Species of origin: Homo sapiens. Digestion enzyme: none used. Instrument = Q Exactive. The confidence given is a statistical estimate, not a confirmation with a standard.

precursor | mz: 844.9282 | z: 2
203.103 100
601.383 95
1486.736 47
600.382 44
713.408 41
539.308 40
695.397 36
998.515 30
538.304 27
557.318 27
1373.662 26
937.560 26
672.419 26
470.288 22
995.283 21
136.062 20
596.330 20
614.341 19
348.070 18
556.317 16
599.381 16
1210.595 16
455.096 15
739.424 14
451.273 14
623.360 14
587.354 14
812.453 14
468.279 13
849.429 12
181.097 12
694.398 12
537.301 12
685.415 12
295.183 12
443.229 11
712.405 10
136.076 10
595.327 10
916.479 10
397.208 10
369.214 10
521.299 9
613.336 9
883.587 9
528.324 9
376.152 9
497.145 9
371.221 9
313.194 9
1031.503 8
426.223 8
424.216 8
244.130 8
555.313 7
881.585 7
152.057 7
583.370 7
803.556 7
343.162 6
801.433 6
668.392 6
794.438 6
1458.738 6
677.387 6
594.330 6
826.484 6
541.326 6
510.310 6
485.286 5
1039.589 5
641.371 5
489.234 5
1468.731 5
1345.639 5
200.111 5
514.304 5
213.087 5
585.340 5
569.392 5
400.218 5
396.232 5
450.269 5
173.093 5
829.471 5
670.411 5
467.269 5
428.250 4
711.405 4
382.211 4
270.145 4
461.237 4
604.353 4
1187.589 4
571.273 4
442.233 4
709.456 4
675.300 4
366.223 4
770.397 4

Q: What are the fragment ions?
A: y2 at 203.10, b3 at 343.16, b5 at 571.27, b7 at 812.45, b9 at 998.52, b11 at 1210.60, b12 at 1373.66, b13 at 1486.74, y4-H2O at 461.24, b7-H2O at 794.44, b13-H2O at 1468.73, PDY internal at 376.15, LGEP internal at 397.21, KLGE internal at 428.25, PDYI internal at 489.23, imm Y at 136.08

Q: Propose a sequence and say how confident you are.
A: LDNLDKLGEPDYIPS
Probability correct: 0.99

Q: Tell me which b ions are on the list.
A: b3, b5, b7, b9, b11, b12 and b13.

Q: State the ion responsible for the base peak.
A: m/z 203.103 is due to y2, that is, the last 2 residues (PS), charge 1+.